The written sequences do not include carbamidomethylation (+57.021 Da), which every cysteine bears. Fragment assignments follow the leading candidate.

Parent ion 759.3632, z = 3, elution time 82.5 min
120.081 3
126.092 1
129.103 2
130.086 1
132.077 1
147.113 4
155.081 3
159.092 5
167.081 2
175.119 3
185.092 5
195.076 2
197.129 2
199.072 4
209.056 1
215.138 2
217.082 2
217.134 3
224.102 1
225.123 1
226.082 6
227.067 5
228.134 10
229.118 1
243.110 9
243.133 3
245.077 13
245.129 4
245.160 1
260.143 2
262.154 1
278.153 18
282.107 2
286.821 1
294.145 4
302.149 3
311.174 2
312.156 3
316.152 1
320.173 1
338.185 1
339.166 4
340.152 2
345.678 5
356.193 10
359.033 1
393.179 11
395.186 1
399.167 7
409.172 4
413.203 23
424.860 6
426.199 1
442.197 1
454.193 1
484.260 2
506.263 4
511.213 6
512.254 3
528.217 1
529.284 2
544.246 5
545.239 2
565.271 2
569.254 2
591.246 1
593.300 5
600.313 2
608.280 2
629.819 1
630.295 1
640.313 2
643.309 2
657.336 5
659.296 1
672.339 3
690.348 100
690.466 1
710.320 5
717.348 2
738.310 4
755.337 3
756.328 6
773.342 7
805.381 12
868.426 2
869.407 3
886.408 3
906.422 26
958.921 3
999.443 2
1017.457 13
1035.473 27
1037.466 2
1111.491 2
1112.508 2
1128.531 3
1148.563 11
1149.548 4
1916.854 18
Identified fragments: 147.11: y1 +K | 278.15: y2 +M | 393.18: y3 +D | 506.26: y4 +L | 593.30: y5 +S | 690.35: y6 +P | 345.68: y6^2+ | 805.38: y7 +D | 906.42: y8 +T | 1035.47: y9 +E | 1148.56: y10 +L | 640.31: y17^3+ | 245.08: b2 +ED | 773.34: b7 | 1128.53: b10 +LNQ | 129.10: y1-H2O | 130.09: y1-NH3 | 260.14: y2-H2O | 672.34: y6-H2O | 1017.46: y9-H2O | 630.30: y11-NH3^2+ | 227.07: b2-H2O | 340.15: b3-H2O | 454.19: b4-H2O | 511.21: b5-H2O | 755.34: b7-H2O | 756.33: b7-NH3 | 868.43: b8-H2O | 869.41: b8-NH3 | 1111.49: b10-NH3 | 217.08: a2 | 155.08: int. GP | 167.08: int. PS-H2O | 185.09: int. PS | 215.14: int. LE-CO | 217.13: int. PF-CO | 225.12: int. LE-H2O | 228.13: int. LN | 229.12: int. DL | 243.11: int. NQ | 243.13: int. LE | 245.13: int. PF | 302.15: int. GPF | 316.15: int. SLD | 356.19: int. LNQ | 413.20: int. DPSL | 544.25: int. PSLDM | 600.31: int. PFLNQ | 120.08: immonium F
Ranked matches:
- EDLNGPFLNQLETDPSLDMK | very high
PTMs: none
Chemical formula: C98H154N24O36S
Monoisotopic mass: 2275.0678 Da
Error: -0.0 ppm
Matched intensity: 74%
Bond coverage: 13 of 19
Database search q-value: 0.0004
Source protein: Serine/arginine repetitive matrix protein 2 (SRRM2, Q9UQ35)
Position in protein: 1353-1372
Residues the ladder does not order: E1-D2, N4-F7, L8-Q10

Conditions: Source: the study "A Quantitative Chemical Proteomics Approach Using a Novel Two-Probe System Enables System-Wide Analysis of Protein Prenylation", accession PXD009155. Species listed for the study: Homo sapiens and Mus musculus. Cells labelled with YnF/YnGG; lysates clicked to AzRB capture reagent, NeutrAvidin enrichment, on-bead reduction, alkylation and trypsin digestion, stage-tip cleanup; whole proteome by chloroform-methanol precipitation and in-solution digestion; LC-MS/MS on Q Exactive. Protein digestion was performed with trypsin. The data come from Q Exactive.